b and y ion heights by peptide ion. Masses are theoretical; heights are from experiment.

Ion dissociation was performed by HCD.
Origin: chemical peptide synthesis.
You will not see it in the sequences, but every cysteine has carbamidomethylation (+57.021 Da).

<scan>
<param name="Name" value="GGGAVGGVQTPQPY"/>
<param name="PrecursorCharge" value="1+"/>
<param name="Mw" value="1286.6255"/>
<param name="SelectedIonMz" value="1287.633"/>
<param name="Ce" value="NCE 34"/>
<mz_array>172.072 182.081 243.109 279.134 342.177 399.199 407.193 456.220 504.245 555.289 605.293 683.347 784.395</mz_array>
<intensity_array>30 70 190 999 220 70 40 170 200 110 90 50 60</intensity_array>
<ann>"b3" "y1" "b4" "y2" "b5" "b6" "y3" "b7" "y4" "b8" "y5" "b9" "b10"</ann>
</scan>

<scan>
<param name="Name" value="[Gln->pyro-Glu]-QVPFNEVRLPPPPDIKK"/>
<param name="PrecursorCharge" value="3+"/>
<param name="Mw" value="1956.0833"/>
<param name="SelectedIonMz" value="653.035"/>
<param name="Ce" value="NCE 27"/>
<mz_array>147.113 211.108 275.208 308.160 388.292 397.742 446.269 477.246 533.788 580.861 600.372 630.395 694.917 697.424 698.314 751.938 794.477 825.472 873.999 891.530 953.484 1066.568</mz_array>
<intensity_array>111 111 55 111 166 166 943 721 55 166 166 388 388 500 111 888 999 555 500 555 277 666</intensity_array>
<ann>"y1" "b2" "y2" "b3" "y3" "y7(2+)" "y8(2+)" "b8(2+)" "b9(2+)" "y10(2+)" "y5" "y11(2+)" "y12(2+)" "y6" "b6" "y13(2+)" "y7" "y14(2+)" "y15(2+)" "y8" "b8" "b9"</ann>
</scan>

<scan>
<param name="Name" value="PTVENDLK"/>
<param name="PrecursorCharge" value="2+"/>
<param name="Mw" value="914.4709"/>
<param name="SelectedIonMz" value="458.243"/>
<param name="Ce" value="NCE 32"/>
<mz_array>147.113 199.108 260.197 298.176 359.193 375.224 427.219 489.267 541.262 618.309 656.289 717.378 769.373 818.425</mz_array>
<intensity_array>490 420 719 60 10 90 90 210 50 360 320 689 10 999</intensity_array>
<ann>"y1" "b2" "y2" "b3" "y6(2+)" "y3" "b4" "y4" "b5" "y5" "b6" "y6" "b7" "y7"</ann>
</scan>

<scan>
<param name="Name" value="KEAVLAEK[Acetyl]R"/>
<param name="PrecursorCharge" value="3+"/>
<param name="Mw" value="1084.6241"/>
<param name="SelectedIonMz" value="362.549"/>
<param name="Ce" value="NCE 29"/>
<mz_array>175.119 258.145 273.156 329.182 345.224 428.250 456.263 474.267 541.334 545.304 612.372 658.388</mz_array>
<intensity_array>230 240 50 140 549 559 140 679 230 999 20 90</intensity_array>
<ann>"y1" "b2" "y4(2+)" "b3" "y2" "b4" "b8(2+)" "y3" "b5" "y4" "b6" "y5"</ann>
</scan>

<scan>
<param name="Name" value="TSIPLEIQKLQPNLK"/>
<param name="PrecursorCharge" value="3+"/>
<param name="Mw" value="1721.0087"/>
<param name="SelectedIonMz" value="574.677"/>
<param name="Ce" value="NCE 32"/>
<mz_array>147.113 189.087 260.197 471.293 484.798 541.340 599.351 605.861 662.403 710.930 712.435 767.472 810.988 840.530 968.589 1081.673 1210.715 1323.799</mz_array>
<intensity_array>20 160 30 290 10 30 40 190 130 999 100 110 20 100 110 90 80 20</intensity_array>
<ann>"y1" "b2" "y2" "y4" "y8(2+)" "y9(2+)" "y5" "y10(2+)" "y11(2+)" "y12(2+)" "y6" "y13(2+)" "y14(2+)" "y7" "y8" "y9" "y10" "y11"</ann>
</scan>

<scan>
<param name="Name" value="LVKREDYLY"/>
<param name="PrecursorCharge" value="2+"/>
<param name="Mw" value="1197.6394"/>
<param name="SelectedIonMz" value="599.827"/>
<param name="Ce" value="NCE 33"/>
<mz_array>182.081 213.160 295.165 371.216 452.748 493.751 497.356 509.290 543.285 626.398 741.425 858.399 904.489 986.494 1017.573 1085.563</mz_array>
<intensity_array>529 170 190 200 230 40 40 230 40 50 839 80 999 420 310 90</intensity_array>
<ann>"y1" "b2" "y2" "b6(2+)" "b7(2+)" "y7(2+)" "b4" "b8(2+)" "y8(2+)" "b5" "b6" "y6" "b7" "y7" "b8" "y8"</ann>
</scan>

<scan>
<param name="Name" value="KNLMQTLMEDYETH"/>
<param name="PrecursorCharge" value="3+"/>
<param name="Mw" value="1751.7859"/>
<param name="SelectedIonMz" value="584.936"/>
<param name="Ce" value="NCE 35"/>
<mz_array>129.066 156.077 243.145 257.124 275.119 308.168 356.229 358.692 386.167 462.674 487.270 549.230 615.328 664.257 716.376 793.300 829.460 924.340 960.501 1037.424 1138.472</mz_array>
<intensity_array>20 999 40 689 30 100 140 120 240 50 270 250 280 430 619 529 350 559 50 40 20</intensity_array>
<ann>"y2(2+)" "y1" "b2" "y2" "y4(2+)" "b5(2+)" "b3" "b6(2+)" "y3" "y7(2+)" "b4" "y4" "b5" "y5" "b6" "y6" "b7" "y7" "b8" "y8" "y9"</ann>
</scan>

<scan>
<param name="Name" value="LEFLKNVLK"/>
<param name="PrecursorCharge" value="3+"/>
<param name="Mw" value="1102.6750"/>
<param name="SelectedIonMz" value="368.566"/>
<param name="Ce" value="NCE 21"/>
<mz_array>147.113 243.134 260.197 301.205 357.747 359.265 390.202 431.281 473.308 495.803 503.286 601.403 714.487 745.424 844.493</mz_array>
<intensity_array>130 250 60 30 80 30 60 999 110 789 20 170 80 20 40</intensity_array>
<ann>"y1" "b2" "y2" "y5(2+)" "y6(2+)" "y3" "b3" "y7(2+)" "y4" "y8(2+)" "b4" "y5" "y6" "b6" "b7"</ann>
</scan>